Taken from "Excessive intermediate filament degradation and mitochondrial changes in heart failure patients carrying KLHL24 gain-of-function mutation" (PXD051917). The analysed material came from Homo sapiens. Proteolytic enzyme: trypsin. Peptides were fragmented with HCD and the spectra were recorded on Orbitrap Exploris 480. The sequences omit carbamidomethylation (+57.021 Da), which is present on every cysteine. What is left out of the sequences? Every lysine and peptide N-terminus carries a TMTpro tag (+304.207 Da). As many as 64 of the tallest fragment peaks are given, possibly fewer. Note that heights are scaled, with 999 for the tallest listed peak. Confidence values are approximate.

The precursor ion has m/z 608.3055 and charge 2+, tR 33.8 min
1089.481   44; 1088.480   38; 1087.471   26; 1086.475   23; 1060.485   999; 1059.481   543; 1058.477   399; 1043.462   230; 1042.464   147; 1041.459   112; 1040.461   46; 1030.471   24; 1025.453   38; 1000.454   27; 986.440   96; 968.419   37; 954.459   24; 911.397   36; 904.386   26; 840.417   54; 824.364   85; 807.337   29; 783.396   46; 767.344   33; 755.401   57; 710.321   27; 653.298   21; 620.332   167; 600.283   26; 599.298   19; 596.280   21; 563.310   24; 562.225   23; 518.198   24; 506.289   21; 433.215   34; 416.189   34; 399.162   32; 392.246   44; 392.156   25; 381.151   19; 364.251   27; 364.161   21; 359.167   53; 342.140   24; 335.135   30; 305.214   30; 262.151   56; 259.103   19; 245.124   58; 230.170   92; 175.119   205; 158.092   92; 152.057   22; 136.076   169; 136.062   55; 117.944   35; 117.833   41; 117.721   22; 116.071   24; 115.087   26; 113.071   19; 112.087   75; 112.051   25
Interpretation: SGGGGYGNSR, 0.99
PTMs: only the fixed ones
Calculated mass: 1214.5965 Da
Bond coverage: 9 of 9
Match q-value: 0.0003
Organism: Homo sapiens
Precursor neutral mass: 1214.596 Da
Order not fixed by the main ion series: none
Peaks accounted for:
1089.481   44 "unassigned"; 1088.480   38 "unassigned"; 1087.471   26 "unassigned"; 1086.475   23 "unassigned"; 1060.485   999 "unassigned"; 1059.481   543 "unassigned"; 1058.477   399 "unassigned"; 1043.462   230 "unassigned"; 1042.464   147 "unassigned"; 1041.459   112 "unassigned"; 1040.461   46 "unassigned"; 1030.471   24 "unassigned"; 1025.453   38 "unassigned"; 1000.454   27 "unassigned"; 986.440   96 "unassigned"; 968.419   37 "unassigned"; 954.459   24 "b8"; 911.397   36 "unassigned"; 904.386   26 "unassigned"; 840.417   54 "b7"; 824.364   85 "y9"; 807.337   29 "y9-NH3"; 783.396   46 "b6"; 767.344   33 "y8"; 755.401   57 "a6"; 710.321   27 "y7"; 653.298   21 "y6"; 620.332   167 "b5"; 600.283   26 "unassigned"; 599.298   19 "precursor-H2O++"; 596.280   21 "y5"; 563.310   24 "b4"; 562.225   23 "unassigned"; 518.198   24 "unassigned"; 506.289   21 "b3"; 433.215   34 "y4"; 416.189   34 "y4-NH3"; 399.162   32 "unassigned"; 392.246   44 "b1"; 392.156   25 "int. GYGN"; 381.151   19 "unassigned"; 364.251   27 "a1"; 364.161   21 "unassigned"; 359.167   53 "y3-NH3"; 342.140   24 "unassigned"; 335.135   30 "int. YGN"; 305.214   30 "intact tag"; 262.151   56 "y2"; 259.103   19 "int. GNS"; 245.124   58 "y2-NH3"; 230.170   92 "unassigned"; 175.119   205 "y1"; 158.092   92 "y1-NH3"; 152.057   22 "unassigned"; 136.076   169 "Y immonium"; 136.062   55 "unassigned"; 117.944   35 "unassigned"; 117.833   41 "unassigned"; 117.721   22 "unassigned"; 116.071   24 "unassigned"; 115.087   26 "unassigned"; 113.071   19 "unassigned"; 112.087   75 "R-NH3 immonium"; 112.051   25 "unassigned"